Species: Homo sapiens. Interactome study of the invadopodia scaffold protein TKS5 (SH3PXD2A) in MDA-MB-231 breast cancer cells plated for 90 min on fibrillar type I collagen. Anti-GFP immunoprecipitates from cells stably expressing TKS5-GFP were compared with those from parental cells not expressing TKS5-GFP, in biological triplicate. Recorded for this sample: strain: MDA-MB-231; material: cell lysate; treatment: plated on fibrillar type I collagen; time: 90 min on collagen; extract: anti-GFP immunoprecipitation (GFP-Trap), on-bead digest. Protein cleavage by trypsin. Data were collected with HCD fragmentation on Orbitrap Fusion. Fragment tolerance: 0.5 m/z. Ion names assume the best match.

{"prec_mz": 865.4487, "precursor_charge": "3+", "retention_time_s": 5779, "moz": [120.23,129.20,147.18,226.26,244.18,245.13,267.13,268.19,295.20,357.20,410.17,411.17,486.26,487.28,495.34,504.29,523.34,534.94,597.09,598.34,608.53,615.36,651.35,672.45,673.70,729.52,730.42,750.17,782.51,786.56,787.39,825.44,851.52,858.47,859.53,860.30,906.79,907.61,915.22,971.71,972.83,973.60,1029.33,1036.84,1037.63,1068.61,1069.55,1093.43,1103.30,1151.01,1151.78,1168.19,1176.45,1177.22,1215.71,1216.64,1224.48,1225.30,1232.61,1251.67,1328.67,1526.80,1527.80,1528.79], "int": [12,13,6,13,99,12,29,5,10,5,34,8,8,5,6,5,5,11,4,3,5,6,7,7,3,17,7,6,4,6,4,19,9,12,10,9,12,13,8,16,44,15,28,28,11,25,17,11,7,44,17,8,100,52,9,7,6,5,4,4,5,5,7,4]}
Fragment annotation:
y1-18: 129.20
y1: 147.18
y2-18: 226.26
y2: 244.18
a2: 267.13
b2: 295.20
b3: 410.17
b3 isotope: 411.17
y9^2+: 486.26
a4: 495.34
b4: 523.34
y10^2+: 534.94
y5-17: 598.34
y11^2+: 608.53
y5: 615.36
b5: 651.35
y7: 729.52
y7 isotope: 730.42
b6: 782.51
y14^2+: 786.56
y8: 858.47
y16^2+: 906.79
y9: 971.71
y17^2+: 972.83
y18^2+: 1036.84
y10: 1068.61
y10 isotope: 1069.55
y19^2+: 1093.43
y20^2+: 1151.01
b20^2+: 1176.45
y11: 1215.71
y11 isotope: 1216.64
b10: 1251.67
b12: 1526.80
Leading candidate: FFDLQMQLLDKFPIEGGQKDPK
Probability correct: 99%
Modifications: none; Formula: C120H184N28O34S; Calculated monoisotopic mass: 2593.3250 Da; Error: -0.3 ppm; Intensity explained: 67%; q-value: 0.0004; Source protein: SH3 and PX domain-containing protein 2A (SH3PXD2A, Q5TCZ1); Location: 47-68; Stretches of unproven order: Q7-L8, L9-D10, Q18-D20